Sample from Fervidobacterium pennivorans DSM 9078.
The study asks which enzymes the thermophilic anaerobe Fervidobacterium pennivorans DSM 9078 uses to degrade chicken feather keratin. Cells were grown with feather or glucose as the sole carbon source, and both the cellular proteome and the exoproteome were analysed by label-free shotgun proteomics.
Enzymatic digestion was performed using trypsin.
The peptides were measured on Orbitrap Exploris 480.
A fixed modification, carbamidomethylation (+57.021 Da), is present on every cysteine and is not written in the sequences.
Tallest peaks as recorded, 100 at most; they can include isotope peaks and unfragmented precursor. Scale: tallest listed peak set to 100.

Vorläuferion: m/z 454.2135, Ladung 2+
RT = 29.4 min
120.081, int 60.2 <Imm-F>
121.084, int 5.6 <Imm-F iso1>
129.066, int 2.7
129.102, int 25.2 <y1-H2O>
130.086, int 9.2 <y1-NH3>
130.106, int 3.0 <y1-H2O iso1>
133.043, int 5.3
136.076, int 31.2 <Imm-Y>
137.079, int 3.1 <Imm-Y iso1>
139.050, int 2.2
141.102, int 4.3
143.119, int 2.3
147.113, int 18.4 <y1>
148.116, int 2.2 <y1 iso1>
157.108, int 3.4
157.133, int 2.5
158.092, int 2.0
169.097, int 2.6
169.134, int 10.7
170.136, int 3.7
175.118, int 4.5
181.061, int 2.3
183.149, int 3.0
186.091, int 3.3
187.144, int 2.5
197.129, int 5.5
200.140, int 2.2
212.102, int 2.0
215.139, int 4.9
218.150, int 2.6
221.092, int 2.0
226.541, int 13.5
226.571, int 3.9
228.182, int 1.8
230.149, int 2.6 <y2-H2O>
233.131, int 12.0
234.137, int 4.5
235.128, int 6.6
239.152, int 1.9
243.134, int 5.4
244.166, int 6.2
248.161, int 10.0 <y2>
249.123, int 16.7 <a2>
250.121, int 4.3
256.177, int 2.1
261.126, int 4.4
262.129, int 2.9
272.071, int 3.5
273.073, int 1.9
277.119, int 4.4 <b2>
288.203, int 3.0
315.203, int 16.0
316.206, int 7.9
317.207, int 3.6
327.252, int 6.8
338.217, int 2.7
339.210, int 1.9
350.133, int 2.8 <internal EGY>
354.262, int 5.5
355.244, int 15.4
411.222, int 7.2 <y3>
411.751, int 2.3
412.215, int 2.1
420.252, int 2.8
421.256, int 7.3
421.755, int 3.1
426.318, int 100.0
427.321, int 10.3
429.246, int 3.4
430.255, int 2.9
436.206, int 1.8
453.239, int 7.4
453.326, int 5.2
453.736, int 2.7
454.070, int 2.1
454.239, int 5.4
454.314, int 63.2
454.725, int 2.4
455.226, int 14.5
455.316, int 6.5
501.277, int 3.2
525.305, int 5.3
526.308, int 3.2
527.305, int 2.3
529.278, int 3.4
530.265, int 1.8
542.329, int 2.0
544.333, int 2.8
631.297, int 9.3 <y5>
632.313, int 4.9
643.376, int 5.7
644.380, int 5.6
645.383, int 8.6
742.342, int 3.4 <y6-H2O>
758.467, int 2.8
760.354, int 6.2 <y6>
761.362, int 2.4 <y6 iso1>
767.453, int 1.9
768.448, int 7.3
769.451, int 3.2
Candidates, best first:
1. FEGYYTK	0.95
Mods: none; Molecular formula: C44H58N8O13; Monoisotopic mass: 906.4123 Da; Precursor mass error: +0.1 ppm; Matched intensity: 30%; Bonds covered: 5 of 6; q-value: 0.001; Protein match: Acetamidase/formamidase (Ferpe_0733, H9UBG0); Residues: 105-111; Stretches of unproven order: G3-Y4